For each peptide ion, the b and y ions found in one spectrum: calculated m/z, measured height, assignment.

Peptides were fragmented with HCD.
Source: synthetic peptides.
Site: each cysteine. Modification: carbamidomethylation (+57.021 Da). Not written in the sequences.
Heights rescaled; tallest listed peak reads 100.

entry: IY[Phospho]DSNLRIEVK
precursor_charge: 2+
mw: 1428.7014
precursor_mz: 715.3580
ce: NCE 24
ions:
- {moz: 147.113, i: 39, assignment: "y1+"}
- {moz: 246.181, i: 86, assignment: "y2+"}
- {moz: 357.121, i: 36, assignment: "b2+"}
- {moz: 375.224, i: 13, assignment: "y3+"}
- {moz: 471.708, i: 3, assignment: "b7++"}
- {moz: 472.148, i: 38, assignment: "b3+"}
- {moz: 479.788, i: 12, assignment: "y8++"}
- {moz: 488.308, i: 19, assignment: "y4+"}
- {moz: 537.301, i: 21, assignment: "y9++"}
- {moz: 559.180, i: 35, assignment: "b4+"}
- {moz: 592.771, i: 39, assignment: "b9++"}
- {moz: 642.305, i: 29, assignment: "b10++"}
- {moz: 644.409, i: 21, assignment: "y5+"}
- {moz: 658.816, i: 49, assignment: "y10++"}
- {moz: 673.223, i: 8, assignment: "b5+"}
- {moz: 757.493, i: 12, assignment: "y6+"}
- {moz: 786.307, i: 11, assignment: "b6+"}
- {moz: 942.408, i: 18, assignment: "b7+"}
- {moz: 958.568, i: 34, assignment: "y8+"}
- {moz: 1055.492, i: 17, assignment: "b8+"}
- {moz: 1073.595, i: 27, assignment: "y9+"}
- {moz: 1184.535, i: 100, assignment: "b9+"}
- {moz: 1283.603, i: 55, assignment: "b10+"}
- {moz: 1316.625, i: 4, assignment: "y10+"}

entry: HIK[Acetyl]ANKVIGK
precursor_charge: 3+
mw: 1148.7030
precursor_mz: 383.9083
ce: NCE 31
ions:
- {moz: 147.113, i: 34, assignment: "y1+"}
- {moz: 204.134, i: 100, assignment: "y2+"}
- {moz: 211.132, i: 10, assignment: "b3++"}
- {moz: 251.150, i: 47, assignment: "b2+"}
- {moz: 272.694, i: 4, assignment: "y5++"}
- {moz: 317.218, i: 62, assignment: "y3+"}
- {moz: 367.719, i: 4, assignment: "b6++"}
- {moz: 416.287, i: 33, assignment: "y4+"}
- {moz: 417.253, i: 26, assignment: "b7++"}
- {moz: 421.256, i: 37, assignment: "b3+"}
- {moz: 450.287, i: 12, assignment: "y8++"}
- {moz: 473.795, i: 4, assignment: "b8++"}
- {moz: 492.293, i: 37, assignment: "b4+"}
- {moz: 502.306, i: 3, assignment: "b9++"}
- {moz: 506.829, i: 5, assignment: "y9++"}
- {moz: 544.382, i: 10, assignment: "y5+"}
- {moz: 606.336, i: 27, assignment: "b5+"}
- {moz: 658.425, i: 5, assignment: "y6+"}
- {moz: 729.462, i: 8, assignment: "y7+"}
- {moz: 734.431, i: 15, assignment: "b6+"}
- {moz: 833.499, i: 2, assignment: "b7+"}
- {moz: 899.567, i: 3, assignment: "y8+"}

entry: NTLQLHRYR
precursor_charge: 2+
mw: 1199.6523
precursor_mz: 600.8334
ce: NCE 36
ions:
- {moz: 175.119, i: 100, assignment: "y1+"}
- {moz: 216.098, i: 80, assignment: "b2+"}
- {moz: 329.182, i: 15, assignment: "b3+"}
- {moz: 338.182, i: 34, assignment: "y2+"}
- {moz: 436.746, i: 12, assignment: "y6++"}
- {moz: 457.241, i: 12, assignment: "b4+"}
- {moz: 493.288, i: 14, assignment: "y7++"}
- {moz: 494.283, i: 8, assignment: "y3+"}
- {moz: 543.812, i: 12, assignment: "y8++"}
- {moz: 631.342, i: 9, assignment: "y4+"}
- {moz: 744.426, i: 9, assignment: "y5+"}
- {moz: 863.485, i: 26, assignment: "b7+"}
- {moz: 872.485, i: 25, assignment: "y6+"}
- {moz: 985.569, i: 15, assignment: "y7+"}
- {moz: 1026.548, i: 14, assignment: "b8+"}

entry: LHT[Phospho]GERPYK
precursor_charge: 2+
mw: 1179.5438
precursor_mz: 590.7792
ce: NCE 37
ions:
- {moz: 147.113, i: 19, assignment: "y1+"}
- {moz: 251.150, i: 100, assignment: "b2+"}
- {moz: 407.229, i: 10, assignment: "y3+"}
- {moz: 534.237, i: 10, assignment: "y8++"}
- {moz: 692.373, i: 5, assignment: "y5+"}
- {moz: 749.394, i: 43, assignment: "y6+"}

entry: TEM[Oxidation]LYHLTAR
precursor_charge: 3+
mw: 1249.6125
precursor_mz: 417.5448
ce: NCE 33
ions:
- {moz: 175.119, i: 23, assignment: "y1+"}
- {moz: 230.648, i: 1, assignment: "y4++"}
- {moz: 231.098, i: 18, assignment: "b2+"}
- {moz: 246.156, i: 11, assignment: "y2+"}
- {moz: 299.177, i: 64, assignment: "y5++"}
- {moz: 347.204, i: 62, assignment: "y3+"}
- {moz: 378.133, i: 5, assignment: "b3+"}
- {moz: 380.709, i: 37, assignment: "y6++"}
- {moz: 437.251, i: 18, assignment: "y7++"}
- {moz: 460.288, i: 100, assignment: "y4+"}
- {moz: 491.217, i: 2, assignment: "b4+"}
- {moz: 510.768, i: 17, assignment: "y8++"}
- {moz: 575.290, i: 4, assignment: "y9++"}
- {moz: 597.347, i: 91, assignment: "y5+"}
- {moz: 760.410, i: 57, assignment: "y6+"}
- {moz: 873.494, i: 19, assignment: "y7+"}

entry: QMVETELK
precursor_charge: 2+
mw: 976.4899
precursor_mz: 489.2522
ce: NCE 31
ions:
- {moz: 147.113, i: 61, assignment: "y1+"}
- {moz: 260.106, i: 12, assignment: "b2+"}
- {moz: 260.197, i: 87, assignment: "y2+"}
- {moz: 359.175, i: 2, assignment: "b3+"}
- {moz: 359.703, i: 9, assignment: "y6++"}
- {moz: 389.239, i: 10, assignment: "y3+"}
- {moz: 490.287, i: 78, assignment: "y4+"}
- {moz: 619.330, i: 100, assignment: "y5+"}
- {moz: 718.398, i: 97, assignment: "y6+"}
- {moz: 831.392, i: 2, assignment: "b7+"}
- {moz: 849.439, i: 14, assignment: "y7+"}